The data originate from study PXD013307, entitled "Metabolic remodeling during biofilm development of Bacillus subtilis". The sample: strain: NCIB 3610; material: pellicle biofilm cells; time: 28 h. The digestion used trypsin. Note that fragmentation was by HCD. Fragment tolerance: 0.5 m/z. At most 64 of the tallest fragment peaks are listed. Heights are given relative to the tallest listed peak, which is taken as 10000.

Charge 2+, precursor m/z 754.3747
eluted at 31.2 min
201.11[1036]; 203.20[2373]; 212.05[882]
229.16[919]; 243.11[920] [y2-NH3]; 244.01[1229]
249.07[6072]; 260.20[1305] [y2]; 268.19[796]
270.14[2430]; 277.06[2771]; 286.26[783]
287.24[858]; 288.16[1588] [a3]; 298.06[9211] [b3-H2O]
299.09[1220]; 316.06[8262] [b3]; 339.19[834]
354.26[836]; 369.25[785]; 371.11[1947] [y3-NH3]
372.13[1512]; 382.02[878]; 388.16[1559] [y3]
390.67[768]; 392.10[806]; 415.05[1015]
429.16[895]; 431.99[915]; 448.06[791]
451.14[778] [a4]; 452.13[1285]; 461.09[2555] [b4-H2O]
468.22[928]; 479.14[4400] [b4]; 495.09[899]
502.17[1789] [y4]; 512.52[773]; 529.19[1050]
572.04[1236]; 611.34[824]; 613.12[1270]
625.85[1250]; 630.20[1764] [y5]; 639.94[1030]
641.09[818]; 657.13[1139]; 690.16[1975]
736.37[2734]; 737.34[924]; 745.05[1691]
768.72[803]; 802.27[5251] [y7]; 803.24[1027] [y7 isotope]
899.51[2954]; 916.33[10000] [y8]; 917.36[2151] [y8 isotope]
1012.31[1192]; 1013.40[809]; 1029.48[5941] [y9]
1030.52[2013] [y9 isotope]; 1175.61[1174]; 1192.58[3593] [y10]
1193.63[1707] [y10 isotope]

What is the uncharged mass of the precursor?
It comes to 1506.735 Da, via (m/z − 1.00728) × 2.

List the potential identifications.
DSIYINGDQNQLK
How sure: 0.99

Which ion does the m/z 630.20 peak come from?
Ion: y5. m/z: 630.20. Corresponds to the last 5 residues (QNQLK), charge 1+.

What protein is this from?
Sporulation kinase A (kinA, P16497), residues 495 to 507.